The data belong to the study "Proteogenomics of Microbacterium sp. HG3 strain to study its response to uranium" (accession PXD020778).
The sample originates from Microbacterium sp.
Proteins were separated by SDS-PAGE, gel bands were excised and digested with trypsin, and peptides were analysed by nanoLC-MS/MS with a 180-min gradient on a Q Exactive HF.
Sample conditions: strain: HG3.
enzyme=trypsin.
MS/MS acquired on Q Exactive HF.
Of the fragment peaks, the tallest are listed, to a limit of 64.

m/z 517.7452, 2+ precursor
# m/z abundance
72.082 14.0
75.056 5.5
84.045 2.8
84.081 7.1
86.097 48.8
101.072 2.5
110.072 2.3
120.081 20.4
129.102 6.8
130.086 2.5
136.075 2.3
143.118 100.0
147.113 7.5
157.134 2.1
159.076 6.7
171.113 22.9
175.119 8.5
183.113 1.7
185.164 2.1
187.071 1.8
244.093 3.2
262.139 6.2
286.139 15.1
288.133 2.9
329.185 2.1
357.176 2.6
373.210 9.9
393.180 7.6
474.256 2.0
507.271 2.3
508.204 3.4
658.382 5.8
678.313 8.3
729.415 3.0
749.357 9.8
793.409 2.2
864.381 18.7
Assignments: 147.113 [y(1) +K] | 262.139 [y(2) +D] | 393.180 [y(3) +M] | 508.204 [y(4) +D] | 678.313 [y(6) +GL] | 749.357 [y(7) +A] | 864.381 [y(8) +D] | 171.113 [b(2) +GI] | 286.139 [b(3) +D] | 357.176 [b(4) +A] | 129.102 [y(1)-18] | 130.086 [y(1)-17] | 143.118 [a(2)] | 159.076 [internal DA-28] | 187.071 [internal DA] | 244.093 [internal DAG] | 84.081 [K-17 immonium] | 86.097 [L/I immonium]
Suggested sequence: GIDAGLDMDK (firm, 99%)
PTMs: none
Formula: C42H71N11O17S
Mass error: +0.8 ppm
Intensity explained: 75%
Bond coverage: 7 of 9
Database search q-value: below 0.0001